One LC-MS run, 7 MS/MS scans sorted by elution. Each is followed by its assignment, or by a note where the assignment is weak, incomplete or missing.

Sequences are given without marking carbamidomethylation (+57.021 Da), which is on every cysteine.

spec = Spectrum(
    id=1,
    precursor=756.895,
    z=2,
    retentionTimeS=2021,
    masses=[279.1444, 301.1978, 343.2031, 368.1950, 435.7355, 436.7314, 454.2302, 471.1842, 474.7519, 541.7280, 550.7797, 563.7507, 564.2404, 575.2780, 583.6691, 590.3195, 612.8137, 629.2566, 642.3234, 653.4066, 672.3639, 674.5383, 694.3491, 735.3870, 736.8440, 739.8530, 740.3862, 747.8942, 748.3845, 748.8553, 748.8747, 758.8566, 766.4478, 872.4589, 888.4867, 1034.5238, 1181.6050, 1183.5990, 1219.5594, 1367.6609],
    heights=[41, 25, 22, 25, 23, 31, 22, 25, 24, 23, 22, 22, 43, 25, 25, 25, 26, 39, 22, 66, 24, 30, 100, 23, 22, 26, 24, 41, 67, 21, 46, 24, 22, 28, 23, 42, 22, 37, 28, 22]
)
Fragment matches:
301.1978	a3
642.3234	y5
747.8942	parent-H2O^2+
748.3845	parent-NH3^2+
1034.5238	b10
1181.6050	b11
Call: ARTGTIAAEYFANK
P(correct): 60%
Close rivals: none of these (confidence 40%)

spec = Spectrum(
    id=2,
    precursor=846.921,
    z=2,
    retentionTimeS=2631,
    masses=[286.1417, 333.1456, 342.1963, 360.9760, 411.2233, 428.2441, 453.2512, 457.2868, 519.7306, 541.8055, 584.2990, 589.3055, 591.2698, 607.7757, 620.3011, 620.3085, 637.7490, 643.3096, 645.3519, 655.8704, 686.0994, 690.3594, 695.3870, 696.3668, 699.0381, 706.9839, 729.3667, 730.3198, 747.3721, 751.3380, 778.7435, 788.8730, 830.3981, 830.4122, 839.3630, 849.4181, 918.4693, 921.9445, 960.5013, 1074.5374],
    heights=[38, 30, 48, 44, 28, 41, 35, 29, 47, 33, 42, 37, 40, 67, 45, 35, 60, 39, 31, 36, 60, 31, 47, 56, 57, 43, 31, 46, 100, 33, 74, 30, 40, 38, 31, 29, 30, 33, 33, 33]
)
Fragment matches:
286.1417	b3
589.3055	y4
690.3594	y5
729.3667	y6-H2O
747.3721	y6
960.5013	y8
1074.5374	y9
Call: EGVVAYNNVGTEVWR
P(correct): 90%
Intensity explained: 18%
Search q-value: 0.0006
Taxon: Candidatus Lokiarchaeum

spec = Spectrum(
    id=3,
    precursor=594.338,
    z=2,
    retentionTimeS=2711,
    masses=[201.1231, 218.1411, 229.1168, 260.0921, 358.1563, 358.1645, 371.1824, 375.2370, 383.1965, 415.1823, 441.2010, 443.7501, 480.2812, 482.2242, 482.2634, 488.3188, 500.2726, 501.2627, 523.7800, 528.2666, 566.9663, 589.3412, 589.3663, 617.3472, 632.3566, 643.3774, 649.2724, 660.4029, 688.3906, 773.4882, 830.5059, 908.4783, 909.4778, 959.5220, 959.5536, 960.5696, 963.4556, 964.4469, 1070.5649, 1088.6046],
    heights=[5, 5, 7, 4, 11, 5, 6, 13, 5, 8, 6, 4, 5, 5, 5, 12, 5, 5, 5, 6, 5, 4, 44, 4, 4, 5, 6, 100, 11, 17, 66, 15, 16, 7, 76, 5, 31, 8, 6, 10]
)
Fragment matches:
201.1231	a2
229.1168	b2
358.1645	b3
375.2370	y3
415.1823	b4
480.2812	y9^2+
488.3188	y4
500.2726	a5
528.2666	b5
589.3663	y5
643.3774	y6-NH3
660.4029	y6
773.4882	y7
830.5059	y8
959.5536	y9
1088.6046	y10
Call: VEEGLATLISR
P(correct): 99%
Intensity explained: 67%
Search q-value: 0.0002
Taxon: Candidatus Lokiarchaeum

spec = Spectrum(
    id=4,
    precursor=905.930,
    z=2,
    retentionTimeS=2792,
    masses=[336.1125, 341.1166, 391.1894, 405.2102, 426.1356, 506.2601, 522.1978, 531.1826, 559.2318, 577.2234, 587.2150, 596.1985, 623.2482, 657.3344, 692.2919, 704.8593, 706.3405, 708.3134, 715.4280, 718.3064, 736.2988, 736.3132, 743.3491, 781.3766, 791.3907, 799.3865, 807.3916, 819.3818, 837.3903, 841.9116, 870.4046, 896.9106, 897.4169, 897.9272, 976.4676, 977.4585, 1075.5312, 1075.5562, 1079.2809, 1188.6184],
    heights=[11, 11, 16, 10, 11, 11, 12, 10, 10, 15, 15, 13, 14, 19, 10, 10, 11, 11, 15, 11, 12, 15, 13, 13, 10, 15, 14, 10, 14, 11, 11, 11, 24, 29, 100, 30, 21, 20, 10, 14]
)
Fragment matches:
704.8593	y12^2+
718.3064	b7-H2O
736.3132	b7
896.9106	parent-H2O^2+
897.4169	parent-NH3^2+
976.4676	y8
1075.5312	y9
1188.6184	y10
Call: EGTDGYIVAYGEMLHR
P(correct): 90%
Intensity explained: 32%
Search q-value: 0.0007
Taxon: Candidatus Lokiarchaeum

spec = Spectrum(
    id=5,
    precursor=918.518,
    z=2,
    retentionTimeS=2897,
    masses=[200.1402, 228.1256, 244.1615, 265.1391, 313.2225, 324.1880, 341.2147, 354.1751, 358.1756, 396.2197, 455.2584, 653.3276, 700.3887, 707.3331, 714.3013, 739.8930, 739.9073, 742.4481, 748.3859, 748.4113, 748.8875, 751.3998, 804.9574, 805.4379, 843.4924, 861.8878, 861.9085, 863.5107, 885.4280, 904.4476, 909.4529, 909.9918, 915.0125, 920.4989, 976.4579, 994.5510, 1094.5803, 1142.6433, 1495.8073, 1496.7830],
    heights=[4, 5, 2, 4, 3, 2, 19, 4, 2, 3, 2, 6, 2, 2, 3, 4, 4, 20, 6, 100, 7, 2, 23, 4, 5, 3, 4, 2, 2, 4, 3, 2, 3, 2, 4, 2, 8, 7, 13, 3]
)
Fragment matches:
200.1402	a2
313.2225	a3
324.1880	b3-NH3
341.2147	b3
354.1751	internal-PQQ
653.3276	internal-PQQGEL
739.8930	y14-NH3^2+
742.4481	y7
748.4113	y14^2+
751.3998	b7
804.9574	y15^2+
843.4924	y8
909.9918	parent-NH3^2+
1094.5803	b10
1142.6433	y11
1495.8073	y14
Call: NIIPQQGELTPGTLNIK
P(correct): 90%
Intensity explained: 74%
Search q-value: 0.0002
Taxon: Candidatus Lokiarchaeum

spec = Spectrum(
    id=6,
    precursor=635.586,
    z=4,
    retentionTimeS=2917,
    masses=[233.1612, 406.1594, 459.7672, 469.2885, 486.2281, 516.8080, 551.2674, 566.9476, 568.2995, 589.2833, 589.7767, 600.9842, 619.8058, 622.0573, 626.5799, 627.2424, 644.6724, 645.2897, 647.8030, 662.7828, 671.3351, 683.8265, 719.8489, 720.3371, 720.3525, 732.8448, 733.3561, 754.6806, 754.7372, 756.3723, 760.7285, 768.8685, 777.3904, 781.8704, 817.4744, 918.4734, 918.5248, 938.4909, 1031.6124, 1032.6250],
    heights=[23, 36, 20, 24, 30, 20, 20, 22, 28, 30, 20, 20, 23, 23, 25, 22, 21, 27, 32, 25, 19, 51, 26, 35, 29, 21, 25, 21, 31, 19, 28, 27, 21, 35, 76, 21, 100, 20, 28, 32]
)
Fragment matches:
233.1612	a2
406.1594	internal-FEE
459.7672	y9^2+
683.8265	b11^2+
817.4744	y8
918.5248	y9
1031.6124	y10
1032.6250	y10 iso1
Call: LFEESNFKIEEAALTGESVAVKK
P(correct): 60%
Close rivals: none of these (confidence 40%)

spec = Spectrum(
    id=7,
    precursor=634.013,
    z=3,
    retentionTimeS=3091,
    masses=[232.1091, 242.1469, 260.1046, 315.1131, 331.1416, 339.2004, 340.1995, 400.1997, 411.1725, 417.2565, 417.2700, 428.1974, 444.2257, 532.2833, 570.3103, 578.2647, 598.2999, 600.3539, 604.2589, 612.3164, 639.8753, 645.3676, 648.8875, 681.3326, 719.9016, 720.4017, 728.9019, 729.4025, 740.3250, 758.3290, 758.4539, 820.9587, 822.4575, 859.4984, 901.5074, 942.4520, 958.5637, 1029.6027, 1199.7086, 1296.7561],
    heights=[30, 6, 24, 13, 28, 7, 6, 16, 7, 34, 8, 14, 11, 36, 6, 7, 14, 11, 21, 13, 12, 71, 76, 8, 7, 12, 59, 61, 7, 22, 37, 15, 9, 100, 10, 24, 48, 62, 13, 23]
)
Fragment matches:
232.1091	a2
260.1046	b2
315.1131	internal-CPG
331.1416	b3
339.2004	internal-PGLA
417.2565	y3
428.1974	internal-ICPG
444.2257	b4
532.2833	y4
600.3539	y11^2+
604.2589	b5
639.8753	y12-H2O^2+
645.3676	y5
648.8875	y12^2+
719.9016	y13-H2O^2+
720.4017	y13-H2O^2+ iso1
728.9019	y13^2+
729.4025	y13^2+ iso1
740.3250	b7-H2O
758.3290	b7
758.4539	y6
820.9587	y15^2+
859.4984	y7
942.4520	b9
958.5637	y8
1029.6027	y9
1199.7086	y11
1296.7561	y12
Call: CVAICPGLAVTLIDNRK
P(correct): 99%
Intensity explained: 89%
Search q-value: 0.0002
Taxon: Candidatus Lokiarchaeum

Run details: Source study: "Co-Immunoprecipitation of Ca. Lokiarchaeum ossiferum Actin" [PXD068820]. The sample was sourced from Candidatus Lokiarchaeum ossiferum. Experimental condition: material: formaldehyde-crosslinked cell lysate; treatment: anti-Lokiactin antibody pull-down; extract: immunoprecipitation, on-bead digest. The protease used was trypsin. Spectrometer: timsTOF HT.